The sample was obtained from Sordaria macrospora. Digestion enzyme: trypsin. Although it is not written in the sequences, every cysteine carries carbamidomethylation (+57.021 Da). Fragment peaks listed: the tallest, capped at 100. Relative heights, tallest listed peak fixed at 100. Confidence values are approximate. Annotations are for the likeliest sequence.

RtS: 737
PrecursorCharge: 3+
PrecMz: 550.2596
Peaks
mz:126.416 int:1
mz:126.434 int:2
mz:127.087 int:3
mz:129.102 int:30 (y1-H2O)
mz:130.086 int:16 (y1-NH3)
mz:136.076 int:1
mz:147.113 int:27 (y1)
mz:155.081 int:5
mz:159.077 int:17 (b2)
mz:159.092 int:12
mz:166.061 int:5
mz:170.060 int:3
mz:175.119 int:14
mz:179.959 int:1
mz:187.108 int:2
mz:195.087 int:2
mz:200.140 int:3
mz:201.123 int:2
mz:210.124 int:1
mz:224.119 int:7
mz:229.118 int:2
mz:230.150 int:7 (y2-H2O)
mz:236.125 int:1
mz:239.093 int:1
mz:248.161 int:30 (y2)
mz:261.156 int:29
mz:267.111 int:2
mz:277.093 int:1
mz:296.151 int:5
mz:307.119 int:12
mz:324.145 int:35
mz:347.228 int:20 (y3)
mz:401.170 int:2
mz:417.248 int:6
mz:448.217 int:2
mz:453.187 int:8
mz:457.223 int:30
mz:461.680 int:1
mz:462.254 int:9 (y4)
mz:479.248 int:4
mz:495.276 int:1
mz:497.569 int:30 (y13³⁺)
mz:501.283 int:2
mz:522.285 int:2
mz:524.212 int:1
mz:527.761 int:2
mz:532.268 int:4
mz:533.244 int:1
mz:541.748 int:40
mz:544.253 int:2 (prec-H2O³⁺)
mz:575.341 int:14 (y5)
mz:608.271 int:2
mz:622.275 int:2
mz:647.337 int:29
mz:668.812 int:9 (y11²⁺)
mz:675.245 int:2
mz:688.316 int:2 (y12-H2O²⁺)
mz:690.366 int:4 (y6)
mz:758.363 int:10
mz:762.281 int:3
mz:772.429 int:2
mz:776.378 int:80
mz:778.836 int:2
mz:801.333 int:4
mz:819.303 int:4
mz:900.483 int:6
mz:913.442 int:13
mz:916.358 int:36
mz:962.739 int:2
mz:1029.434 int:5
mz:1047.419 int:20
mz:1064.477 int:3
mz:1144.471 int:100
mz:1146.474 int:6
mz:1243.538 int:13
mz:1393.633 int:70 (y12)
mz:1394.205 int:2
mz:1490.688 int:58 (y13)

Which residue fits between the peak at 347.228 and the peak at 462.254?
For a gap of 115.026, the match is aspartate (D), with residue mass 115.027.

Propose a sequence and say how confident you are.
GTPGSCRQDDIDVTK (prob. 0.99)
Probably co-isolated: WHETELER [z=2] - y1 175.119, b2 324.145, y3 417.248, b3 453.187, y5 647.337, y6 776.378, y7 913.442